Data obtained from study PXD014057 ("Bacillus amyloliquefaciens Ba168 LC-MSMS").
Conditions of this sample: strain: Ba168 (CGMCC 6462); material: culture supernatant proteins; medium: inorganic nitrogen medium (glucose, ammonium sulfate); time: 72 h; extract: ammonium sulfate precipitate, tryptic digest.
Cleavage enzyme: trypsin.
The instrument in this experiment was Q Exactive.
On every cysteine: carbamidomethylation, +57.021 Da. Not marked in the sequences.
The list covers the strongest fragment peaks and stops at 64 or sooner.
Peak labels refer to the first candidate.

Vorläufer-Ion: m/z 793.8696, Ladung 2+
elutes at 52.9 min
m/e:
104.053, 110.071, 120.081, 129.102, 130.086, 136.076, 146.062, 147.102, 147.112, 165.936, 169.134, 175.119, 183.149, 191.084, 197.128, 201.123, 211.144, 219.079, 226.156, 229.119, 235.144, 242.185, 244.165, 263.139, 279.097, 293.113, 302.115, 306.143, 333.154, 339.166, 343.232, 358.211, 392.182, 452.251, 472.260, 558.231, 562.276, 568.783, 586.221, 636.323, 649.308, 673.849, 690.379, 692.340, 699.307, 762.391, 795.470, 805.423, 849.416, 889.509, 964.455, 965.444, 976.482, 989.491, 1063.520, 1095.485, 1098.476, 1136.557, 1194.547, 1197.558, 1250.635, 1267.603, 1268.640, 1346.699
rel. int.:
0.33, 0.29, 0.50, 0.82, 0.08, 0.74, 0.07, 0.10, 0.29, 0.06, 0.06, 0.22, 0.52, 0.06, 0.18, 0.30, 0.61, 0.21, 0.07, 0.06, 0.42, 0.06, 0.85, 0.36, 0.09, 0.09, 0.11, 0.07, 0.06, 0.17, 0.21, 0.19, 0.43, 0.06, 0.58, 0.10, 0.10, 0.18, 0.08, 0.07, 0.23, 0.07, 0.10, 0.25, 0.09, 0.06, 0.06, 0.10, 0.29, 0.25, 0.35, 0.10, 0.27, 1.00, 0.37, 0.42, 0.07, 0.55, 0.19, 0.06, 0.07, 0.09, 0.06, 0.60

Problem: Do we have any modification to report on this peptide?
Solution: No modification to report.

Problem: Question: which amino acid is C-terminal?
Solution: Lysine [K].

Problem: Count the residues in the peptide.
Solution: The peptide has 15 residues.

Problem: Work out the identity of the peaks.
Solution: 147.112 [y1 +K]; 244.165 [y2 +P]; 472.260 [y4 +PM]; 692.340 [y6 +GY]; 805.423 [y7 +L]; 976.482 [y9 +GN]; 1063.520 [y10 +S]; 1267.603 [y12 +GF]; 219.079 [b2 +MS]; 129.102 [y1-H2O]; 130.086 [y1-NH3]; 302.115 [b3-H2O]; 191.084 [a2]; 306.143 [internal TGF]; 104.053 [Imm-M]; 120.081 [Imm-F]; 136.076 [Imm-Y]

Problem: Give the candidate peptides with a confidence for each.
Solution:
#1 MSTGFSGNLGYPMPK (99%)